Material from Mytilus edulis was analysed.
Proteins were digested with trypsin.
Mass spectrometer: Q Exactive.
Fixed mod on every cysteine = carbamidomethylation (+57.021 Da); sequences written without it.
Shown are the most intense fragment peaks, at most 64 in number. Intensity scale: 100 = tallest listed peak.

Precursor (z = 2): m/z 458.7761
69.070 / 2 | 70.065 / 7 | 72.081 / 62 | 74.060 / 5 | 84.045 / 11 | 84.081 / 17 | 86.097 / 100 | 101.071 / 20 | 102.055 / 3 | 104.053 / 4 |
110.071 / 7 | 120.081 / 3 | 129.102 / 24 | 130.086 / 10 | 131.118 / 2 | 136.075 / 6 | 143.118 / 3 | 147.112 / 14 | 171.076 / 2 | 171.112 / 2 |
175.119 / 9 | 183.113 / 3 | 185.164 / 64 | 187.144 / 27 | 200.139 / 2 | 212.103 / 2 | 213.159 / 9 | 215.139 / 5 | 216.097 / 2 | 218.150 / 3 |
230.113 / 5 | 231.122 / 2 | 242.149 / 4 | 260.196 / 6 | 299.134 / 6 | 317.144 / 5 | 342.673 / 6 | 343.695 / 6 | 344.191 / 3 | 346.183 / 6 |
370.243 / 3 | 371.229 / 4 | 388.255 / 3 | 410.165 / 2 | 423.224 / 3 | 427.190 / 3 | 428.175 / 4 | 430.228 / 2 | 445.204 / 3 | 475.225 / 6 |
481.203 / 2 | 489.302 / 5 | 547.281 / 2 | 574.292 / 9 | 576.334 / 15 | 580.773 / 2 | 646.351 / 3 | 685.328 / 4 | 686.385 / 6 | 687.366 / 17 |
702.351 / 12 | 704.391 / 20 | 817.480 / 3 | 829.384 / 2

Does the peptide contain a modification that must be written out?
No.

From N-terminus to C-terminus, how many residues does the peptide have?
It contains 8 residues.

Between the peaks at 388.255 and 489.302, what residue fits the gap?
Difference 101.047, in line with threonine (T) (residue mass 101.048).

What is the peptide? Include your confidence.
- VIQSTQLK [high]

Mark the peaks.
86.097 [immonium L/I], 185.164 [a2], 72.081 [immonium V], 129.102 [y1-H2O], 704.391 [y6], 101.071 [immonium Q], 687.366 [y6-NH3], 84.081 [immonium K-NH3], 576.334 [y5], 147.112 [y1], 84.045 [immonium Q-NH3], 130.086 [y1-NH3], 213.159 [b2], 260.196 [y2], 343.695 [y6-H2O^2], 686.385 [y6-H2O], 299.134 [QST-H2O internal], 317.144 [QST internal], 489.302 [y4], 74.060 [immonium T], 230.113 [TQ internal], 371.229 [y3-NH3], 242.149 [IQ internal], 817.480 [y7], 370.243 [y3-H2O], 388.255 [y3], 445.204 [QSTQ internal], 216.097 [QS internal], 212.103 [TQ-H2O internal], 430.228 [IQST internal]

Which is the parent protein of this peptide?
Large ribosomal subunit protein mL40 (MEDL_14018, A0A8S3QUU8), residues 53 to 60.

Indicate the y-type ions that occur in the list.
y1, y2, y3, y4, y5, y6 and y7.

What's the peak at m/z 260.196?
The peak at m/z 260.196 comes from y2, that is, the last 2 residues (LK), charge 1+.

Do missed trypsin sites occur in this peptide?
None were missed.